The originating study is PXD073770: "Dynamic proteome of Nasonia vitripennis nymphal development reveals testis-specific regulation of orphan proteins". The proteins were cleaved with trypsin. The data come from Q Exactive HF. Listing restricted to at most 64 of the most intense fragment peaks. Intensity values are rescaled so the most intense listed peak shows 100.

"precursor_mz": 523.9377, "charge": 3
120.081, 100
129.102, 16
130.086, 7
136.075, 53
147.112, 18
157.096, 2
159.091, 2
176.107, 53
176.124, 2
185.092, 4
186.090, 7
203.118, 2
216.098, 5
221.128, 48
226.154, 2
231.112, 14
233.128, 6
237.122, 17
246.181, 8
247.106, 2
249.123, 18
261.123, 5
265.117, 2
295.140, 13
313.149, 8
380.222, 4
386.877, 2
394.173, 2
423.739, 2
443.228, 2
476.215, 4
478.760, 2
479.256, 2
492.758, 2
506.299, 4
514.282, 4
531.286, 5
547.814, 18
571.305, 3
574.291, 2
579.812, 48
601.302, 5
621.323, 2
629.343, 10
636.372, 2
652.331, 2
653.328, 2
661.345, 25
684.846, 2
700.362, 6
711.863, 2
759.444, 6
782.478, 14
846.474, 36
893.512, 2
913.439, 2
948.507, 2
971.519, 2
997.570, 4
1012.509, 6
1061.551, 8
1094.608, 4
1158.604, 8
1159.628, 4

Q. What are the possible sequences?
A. FTYPSQPKDM(+15.99)IVK
Reliability: confident

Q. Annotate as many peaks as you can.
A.
y1: 147.112
y2: 246.181
y4: 506.299
y5: 621.323
y7: 846.474
y7^2: 423.739
y9^2: 531.286
y10: 1158.604
y10^2: 579.812
y10^3: 386.877
y11^2: 661.345
y12^2: 711.863
b2: 249.123
y1-18: 129.102
y1-17: 130.086
y7-64: 782.478
y8-18^2: 478.760
y8-17^2: 479.256
y9-64: 997.570
y10-64^2: 547.814
y10-17^2: 571.305
y11-64^2: 629.343
y11-18^2: 652.331
b2-18: 231.112
b3-18: 394.173
a2: 221.128
int(PS-28): 157.096
int(PS): 185.092
int(SQ): 216.098
int(PK): 226.154
int(YP-28): 233.128
int(TY-28): 237.122
int(TY-18): 247.106
int(YP): 261.123
int(TY): 265.117
int(PSQ-18): 295.140
int(PSQ): 313.149
int(YPSQ): 476.215
int(PKDM(+15.99)I): 601.302
int(PSQPKD): 653.328
imm F: 120.081
imm Y: 136.075